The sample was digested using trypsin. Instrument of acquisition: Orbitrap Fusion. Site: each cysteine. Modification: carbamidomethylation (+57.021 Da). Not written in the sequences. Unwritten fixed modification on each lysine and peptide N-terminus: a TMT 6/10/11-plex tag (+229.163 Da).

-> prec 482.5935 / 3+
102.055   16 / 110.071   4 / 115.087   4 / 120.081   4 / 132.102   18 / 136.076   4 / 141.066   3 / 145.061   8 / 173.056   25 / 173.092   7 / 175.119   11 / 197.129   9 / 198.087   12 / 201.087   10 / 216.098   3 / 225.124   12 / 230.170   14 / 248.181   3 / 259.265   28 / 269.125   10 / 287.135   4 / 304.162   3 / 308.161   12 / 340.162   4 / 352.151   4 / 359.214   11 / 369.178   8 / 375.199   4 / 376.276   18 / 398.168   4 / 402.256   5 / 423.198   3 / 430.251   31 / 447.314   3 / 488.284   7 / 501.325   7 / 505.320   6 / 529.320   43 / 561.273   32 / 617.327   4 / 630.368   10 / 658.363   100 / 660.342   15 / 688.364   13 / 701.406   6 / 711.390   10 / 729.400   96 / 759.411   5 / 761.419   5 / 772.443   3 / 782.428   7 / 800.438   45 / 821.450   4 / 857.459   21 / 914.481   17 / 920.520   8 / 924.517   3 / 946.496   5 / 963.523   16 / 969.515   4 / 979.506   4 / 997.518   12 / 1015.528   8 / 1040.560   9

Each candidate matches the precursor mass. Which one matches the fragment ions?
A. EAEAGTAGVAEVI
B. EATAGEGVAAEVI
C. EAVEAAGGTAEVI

Option: C; peptide: EAVEAAGGTAEVI. b and y ions matched in the spectrum: 5 for A, 4 for B and 10 for C.

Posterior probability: 99%
Matched peaks: 102.055 (E immonium), 132.102 (y1), 173.092 (TA internal), 198.087 (GGT-H2O internal), 201.087 (EA internal), 216.098 (GGT internal), 230.170 (whole tag), 287.135 (AGGT internal), 359.214 (b1), 402.256 (a2), 430.251 (b2), 501.325 (a3), 529.320 (b3), 630.368 (a4), 658.363 (b4), 701.406 (a5), 711.390 (b5-H2O), 729.400 (b5), 772.443 (a6), 782.428 (b6-H2O), 800.438 (b6), 857.459 (b7), 914.481 (b8), 997.518 (b9-H2O), 1015.528 (b9)
Likely also present: TDDVVAEIAER, 3+, precursor 482.92. Ions: 175.119 (y1), 304.162 (y2), 375.199 (y3), 488.284 (y4), 561.273 (b3), 617.327 (y5), 660.342 (b4), 688.364 (y6), 759.411 (b5)